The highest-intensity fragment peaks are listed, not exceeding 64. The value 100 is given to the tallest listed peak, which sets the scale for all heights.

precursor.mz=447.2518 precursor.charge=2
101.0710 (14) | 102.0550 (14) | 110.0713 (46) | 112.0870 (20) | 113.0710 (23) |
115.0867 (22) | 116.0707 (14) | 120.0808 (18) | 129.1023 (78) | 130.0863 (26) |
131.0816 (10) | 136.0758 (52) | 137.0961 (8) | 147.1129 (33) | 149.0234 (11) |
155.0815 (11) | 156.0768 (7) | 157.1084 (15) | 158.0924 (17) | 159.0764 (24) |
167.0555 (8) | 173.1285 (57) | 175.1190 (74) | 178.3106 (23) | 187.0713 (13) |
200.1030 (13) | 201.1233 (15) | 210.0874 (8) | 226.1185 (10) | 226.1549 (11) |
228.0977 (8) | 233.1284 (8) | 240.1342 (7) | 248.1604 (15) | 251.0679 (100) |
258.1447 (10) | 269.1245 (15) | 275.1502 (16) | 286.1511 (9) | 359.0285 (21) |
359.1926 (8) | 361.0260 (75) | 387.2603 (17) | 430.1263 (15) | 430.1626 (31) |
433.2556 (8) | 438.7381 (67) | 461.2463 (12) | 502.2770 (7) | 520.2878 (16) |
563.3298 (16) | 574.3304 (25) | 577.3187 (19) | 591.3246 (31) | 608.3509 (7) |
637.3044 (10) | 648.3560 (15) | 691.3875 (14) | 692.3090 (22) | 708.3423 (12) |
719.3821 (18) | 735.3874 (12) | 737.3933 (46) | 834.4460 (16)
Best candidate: RYLSAQR (confident, 99%)
Modifications: none | Formula: C38H64N14O11 | Precursor error: +1.3 ppm | Share of listed intensity explained: 32% | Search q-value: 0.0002 | Precursor neutral mass: 892.489 Da
Peak assignments: {"immonium Q": 101.0710, "immonium R-NH3": 112.0870, "immonium Y": 136.0758, "y(1)-H2O": 157.1084, "y(1)-NH3": 158.0924, "y(1)": 175.1190, "y(2)-NH3": 286.1511, "b(3)": 433.2556, "precursor-NH3^2+": 438.7381, "y(4)": 461.2463, "b(4)-H2O": 502.2770, "b(4)": 520.2878, "a(5)": 563.3298, "y(5)": 574.3304, "b(5)": 591.3246, "a(6)": 691.3875, "b(6)": 719.3821, "y(6)": 737.3933}

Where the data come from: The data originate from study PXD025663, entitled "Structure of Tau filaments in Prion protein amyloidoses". Sample source (organism): Homo sapiens. The protease here was trypsin. The spectra come from Orbitrap Fusion Lumos, and fragmentation was by HCD.